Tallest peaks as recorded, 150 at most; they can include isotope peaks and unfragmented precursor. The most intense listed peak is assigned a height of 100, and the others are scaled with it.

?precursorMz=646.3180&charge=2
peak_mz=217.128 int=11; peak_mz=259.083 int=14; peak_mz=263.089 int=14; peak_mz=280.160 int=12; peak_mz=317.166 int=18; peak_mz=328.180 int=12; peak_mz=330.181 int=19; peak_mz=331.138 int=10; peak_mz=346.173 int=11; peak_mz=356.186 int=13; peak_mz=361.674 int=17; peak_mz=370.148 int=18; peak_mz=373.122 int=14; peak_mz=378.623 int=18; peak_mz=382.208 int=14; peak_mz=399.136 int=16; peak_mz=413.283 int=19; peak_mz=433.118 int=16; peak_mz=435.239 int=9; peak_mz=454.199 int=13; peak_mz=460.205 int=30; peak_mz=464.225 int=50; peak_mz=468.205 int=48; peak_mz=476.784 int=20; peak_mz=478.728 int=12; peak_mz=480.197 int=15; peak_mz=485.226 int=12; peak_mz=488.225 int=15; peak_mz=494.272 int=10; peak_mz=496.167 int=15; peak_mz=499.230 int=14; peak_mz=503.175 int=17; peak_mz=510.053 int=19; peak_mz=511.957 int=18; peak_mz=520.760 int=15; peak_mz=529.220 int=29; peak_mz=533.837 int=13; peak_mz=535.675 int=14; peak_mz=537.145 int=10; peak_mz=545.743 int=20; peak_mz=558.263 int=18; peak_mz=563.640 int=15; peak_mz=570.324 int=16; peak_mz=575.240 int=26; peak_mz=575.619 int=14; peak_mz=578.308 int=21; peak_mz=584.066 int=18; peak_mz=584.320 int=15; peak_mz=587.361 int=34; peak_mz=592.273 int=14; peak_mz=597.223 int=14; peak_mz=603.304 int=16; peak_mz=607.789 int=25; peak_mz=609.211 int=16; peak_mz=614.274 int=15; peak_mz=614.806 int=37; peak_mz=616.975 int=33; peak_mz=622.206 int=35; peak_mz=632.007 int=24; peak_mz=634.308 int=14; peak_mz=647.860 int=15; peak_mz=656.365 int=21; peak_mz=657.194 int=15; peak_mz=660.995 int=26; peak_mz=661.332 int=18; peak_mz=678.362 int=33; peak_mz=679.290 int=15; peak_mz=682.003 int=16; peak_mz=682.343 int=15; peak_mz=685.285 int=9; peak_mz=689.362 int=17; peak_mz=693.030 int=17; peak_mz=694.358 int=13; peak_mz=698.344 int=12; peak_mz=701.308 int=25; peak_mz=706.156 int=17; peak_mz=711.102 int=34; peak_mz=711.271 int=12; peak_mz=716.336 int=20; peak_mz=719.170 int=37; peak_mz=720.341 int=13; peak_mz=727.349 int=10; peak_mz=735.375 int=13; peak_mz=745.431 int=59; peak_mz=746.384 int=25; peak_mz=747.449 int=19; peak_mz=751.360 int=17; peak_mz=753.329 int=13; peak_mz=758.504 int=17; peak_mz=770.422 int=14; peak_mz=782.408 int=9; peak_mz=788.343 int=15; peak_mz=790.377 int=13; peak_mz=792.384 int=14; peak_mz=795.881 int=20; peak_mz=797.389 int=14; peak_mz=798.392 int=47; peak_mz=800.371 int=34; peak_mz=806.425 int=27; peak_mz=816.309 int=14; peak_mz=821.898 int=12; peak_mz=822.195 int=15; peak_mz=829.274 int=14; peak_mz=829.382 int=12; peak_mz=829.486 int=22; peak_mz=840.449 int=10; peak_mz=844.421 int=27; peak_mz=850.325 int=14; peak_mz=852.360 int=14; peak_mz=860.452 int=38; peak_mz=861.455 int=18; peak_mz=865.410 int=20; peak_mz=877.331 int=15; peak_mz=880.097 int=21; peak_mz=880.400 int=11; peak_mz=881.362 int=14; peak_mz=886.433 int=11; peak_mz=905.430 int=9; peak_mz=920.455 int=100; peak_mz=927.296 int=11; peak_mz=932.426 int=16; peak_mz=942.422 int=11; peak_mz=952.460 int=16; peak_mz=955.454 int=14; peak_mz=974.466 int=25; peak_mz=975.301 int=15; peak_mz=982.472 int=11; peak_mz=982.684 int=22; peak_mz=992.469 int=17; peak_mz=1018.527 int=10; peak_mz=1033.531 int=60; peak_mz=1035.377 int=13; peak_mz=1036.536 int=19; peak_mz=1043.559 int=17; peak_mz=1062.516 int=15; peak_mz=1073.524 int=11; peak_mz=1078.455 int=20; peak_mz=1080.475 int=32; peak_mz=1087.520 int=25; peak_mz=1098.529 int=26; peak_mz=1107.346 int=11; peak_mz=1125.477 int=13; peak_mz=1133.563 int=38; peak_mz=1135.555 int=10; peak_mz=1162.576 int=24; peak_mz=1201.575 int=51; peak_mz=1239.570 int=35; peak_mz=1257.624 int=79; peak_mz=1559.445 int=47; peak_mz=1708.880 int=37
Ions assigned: y5 at 678.362; y6 +N at 792.384; y7 +Q at 920.455; y8 +I at 1033.531; y9 +E at 1162.576; b2 +EE at 259.083; b5 +IQN at 614.274; b6 +I at 727.349; b9 +MKT at 1087.520; y5-NH3 at 661.332; b5-NH3 at 597.223; b8-NH3++ at 485.226
Sequence: EEIQNIMKTW
Reliability: 90%
Runners-up: ASGSEDGTLRLW (10%)
Another sequence also explains some of the peaks.
Modifications: none; Monoisotopic mass: 1290.6278 Da; Bonds covered: 7 of 9; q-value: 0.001; Protein match: Dynein axonemal heavy chain 9 (DNAH9, Q9NYC9); Position in protein: 812-821; Species: Homo sapiens; Neutral mass: 1290.621 Da; Residues whose order the peaks leave open: M7-T9

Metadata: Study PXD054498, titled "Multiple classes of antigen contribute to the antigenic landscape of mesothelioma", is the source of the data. Species sampled: Homo sapiens. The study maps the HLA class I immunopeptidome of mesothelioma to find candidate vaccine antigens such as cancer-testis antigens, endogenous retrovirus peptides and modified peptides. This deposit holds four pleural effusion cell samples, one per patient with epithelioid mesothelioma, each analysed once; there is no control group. No protease digestion was performed before the peptides were measured. Which instrument? Bruker Daltonics timsTOF series.